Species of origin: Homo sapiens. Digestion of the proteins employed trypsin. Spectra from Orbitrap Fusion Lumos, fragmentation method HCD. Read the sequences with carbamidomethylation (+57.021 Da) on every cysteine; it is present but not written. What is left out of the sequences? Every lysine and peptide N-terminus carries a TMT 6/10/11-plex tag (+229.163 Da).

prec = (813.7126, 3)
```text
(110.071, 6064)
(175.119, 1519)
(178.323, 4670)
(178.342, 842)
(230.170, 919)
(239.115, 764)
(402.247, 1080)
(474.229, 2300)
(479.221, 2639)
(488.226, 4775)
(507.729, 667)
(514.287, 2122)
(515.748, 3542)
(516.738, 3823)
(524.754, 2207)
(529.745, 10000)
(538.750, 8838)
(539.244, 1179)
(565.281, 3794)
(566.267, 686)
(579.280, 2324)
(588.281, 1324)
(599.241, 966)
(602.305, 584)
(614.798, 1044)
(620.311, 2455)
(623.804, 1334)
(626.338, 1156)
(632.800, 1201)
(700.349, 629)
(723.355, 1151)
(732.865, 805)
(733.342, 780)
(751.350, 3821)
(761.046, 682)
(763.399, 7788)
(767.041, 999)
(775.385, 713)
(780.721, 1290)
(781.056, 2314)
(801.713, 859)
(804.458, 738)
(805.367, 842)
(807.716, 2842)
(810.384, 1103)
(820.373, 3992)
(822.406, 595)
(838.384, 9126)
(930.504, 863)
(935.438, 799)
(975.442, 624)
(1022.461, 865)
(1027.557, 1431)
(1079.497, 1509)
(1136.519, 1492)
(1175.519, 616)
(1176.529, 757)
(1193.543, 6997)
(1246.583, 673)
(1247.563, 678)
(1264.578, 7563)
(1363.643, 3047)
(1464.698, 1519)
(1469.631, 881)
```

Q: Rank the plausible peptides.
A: DSSTMSHTVAGGGSGDHSHQVR
ID confidence: 99%

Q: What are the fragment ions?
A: immonium H 110.071, y1 175.119, cleaved tag 230.170, HT internal 239.115, y3 402.247, b7-H2O++ 479.221, b7++ 488.226, b8-H2O++ 529.745, b8++ 538.750, b9-H2O++ 579.280, b9++ 588.281, b4-H2O 602.305, b10-H2O++ 614.798, b4 620.311, b10++ 623.804, y5 626.338, y13++ 632.800, a5 723.355, b5-H2O 733.342, b5 751.350, y6 763.399, precursor-H2O+++ 807.716, a6 810.384, b6-H2O 820.373, b6 838.384, y8 935.438, b7 975.442, y10 1079.497, y11 1136.519, y12-H2O 1175.519, y12-NH3 1176.529, y12 1193.543, b10 1246.583, y13-NH3 1247.563, y13 1264.578, y14 1363.643, y15 1464.698

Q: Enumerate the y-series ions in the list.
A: y1, y3, y5, y6, y8, y10, y11, y12, y13, y14 and y15.